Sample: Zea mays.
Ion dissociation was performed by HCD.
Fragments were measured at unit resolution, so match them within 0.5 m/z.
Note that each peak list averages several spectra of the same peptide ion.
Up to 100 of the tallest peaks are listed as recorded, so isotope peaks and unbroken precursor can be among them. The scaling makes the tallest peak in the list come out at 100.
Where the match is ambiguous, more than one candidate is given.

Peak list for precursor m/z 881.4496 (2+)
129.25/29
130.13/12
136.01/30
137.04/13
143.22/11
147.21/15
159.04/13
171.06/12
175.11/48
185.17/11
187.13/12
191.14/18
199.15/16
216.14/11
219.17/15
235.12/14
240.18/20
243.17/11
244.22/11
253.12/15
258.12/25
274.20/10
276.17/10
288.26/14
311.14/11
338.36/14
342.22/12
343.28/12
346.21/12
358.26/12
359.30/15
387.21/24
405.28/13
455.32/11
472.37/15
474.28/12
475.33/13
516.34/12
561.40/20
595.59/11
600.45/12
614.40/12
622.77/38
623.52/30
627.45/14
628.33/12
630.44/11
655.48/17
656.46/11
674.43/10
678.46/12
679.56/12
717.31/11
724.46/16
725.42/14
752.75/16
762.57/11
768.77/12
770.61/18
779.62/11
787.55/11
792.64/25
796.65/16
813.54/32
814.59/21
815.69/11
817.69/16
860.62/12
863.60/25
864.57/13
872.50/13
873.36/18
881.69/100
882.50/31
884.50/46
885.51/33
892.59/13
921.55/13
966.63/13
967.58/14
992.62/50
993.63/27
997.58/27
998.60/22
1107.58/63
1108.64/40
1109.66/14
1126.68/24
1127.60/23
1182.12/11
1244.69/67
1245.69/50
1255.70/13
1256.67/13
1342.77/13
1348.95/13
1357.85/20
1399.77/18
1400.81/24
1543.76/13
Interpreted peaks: immonium Y at 136.01 | a2 at 143.22 | b2 at 171.06 | y1 at 175.11 | b3-H2O at 240.18 | b3 at 258.12 | y2 at 338.36 | b4-H2O at 387.21 | b4 at 405.28 | y10^2 at 622.77 | a6 at 627.45 | b6 at 655.48 | y5 at 678.46 | b7 at 770.61 | y6 at 792.64 | y13^2 at 796.65 | p-H2O^2 at 872.50 | y7 at 921.55 | y8 at 992.62 | y8 13C at 993.63 | y9 at 1107.58 | y9 13C at 1108.64 | y10 at 1244.69 | y10 13C at 1245.69 | y11 at 1357.85
ID: GLSFLHDAENQVIYR
Chance of being right: 99%
Chemical formula: C79H120N22O24
Share of listed intensity explained: 35%
Cleavages seen: 11 of 14
Stretches of unproven order: G1-L2, Q11-I13